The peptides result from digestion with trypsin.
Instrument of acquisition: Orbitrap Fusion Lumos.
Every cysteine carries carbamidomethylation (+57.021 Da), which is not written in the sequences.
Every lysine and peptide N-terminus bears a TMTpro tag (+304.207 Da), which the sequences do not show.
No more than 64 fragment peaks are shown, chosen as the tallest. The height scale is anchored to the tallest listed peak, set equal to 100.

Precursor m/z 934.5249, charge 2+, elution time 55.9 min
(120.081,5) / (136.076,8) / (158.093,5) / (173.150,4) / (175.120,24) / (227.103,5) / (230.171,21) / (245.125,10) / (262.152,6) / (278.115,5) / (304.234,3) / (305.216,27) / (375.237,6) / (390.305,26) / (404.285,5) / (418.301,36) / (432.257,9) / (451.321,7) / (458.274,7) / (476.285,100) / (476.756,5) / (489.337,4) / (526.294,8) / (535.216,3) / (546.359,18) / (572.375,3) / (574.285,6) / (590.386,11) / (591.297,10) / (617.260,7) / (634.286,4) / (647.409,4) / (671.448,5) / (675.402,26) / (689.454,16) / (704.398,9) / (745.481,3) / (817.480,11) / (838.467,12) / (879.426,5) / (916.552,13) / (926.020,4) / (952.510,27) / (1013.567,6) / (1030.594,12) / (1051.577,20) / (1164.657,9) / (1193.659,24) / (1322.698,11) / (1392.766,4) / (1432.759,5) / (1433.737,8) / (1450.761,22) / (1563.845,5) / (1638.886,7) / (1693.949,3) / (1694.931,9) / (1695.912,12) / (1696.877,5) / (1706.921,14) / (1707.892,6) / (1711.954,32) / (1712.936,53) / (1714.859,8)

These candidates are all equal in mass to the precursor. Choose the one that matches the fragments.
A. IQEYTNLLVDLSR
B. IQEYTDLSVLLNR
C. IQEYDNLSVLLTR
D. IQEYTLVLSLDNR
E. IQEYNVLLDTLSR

The answer is E. Count of matched b and y ions: 12 for A, 10 for B, 10 for C, 10 for D and 20 for E.

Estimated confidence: probable, 90%
Peaks accounted for:
imm Y 136.076
y1-NH3 158.093
y1 175.120
y2-NH3 245.125
y2 262.152
int. YN 278.115
intact tag 305.216
y3 375.237
a1 390.305
b1 418.301
y4-H2O 458.274
y4 476.285
int. QEYN 535.216
b2 546.359
y5-NH3 574.285
a3 647.409
b3 675.402
y6 704.398
y7 817.480
b4 838.467
y8 916.552
prec-NH3 2+ 926.020
b5 952.510
y9-NH3 1013.567
y9 1030.594
b6 1051.577
b7 1164.657
y10 1193.659
y11 1322.698
b9 1392.766
y12-H2O 1432.759
y12-NH3 1433.737
y12 1450.761
b12 1693.949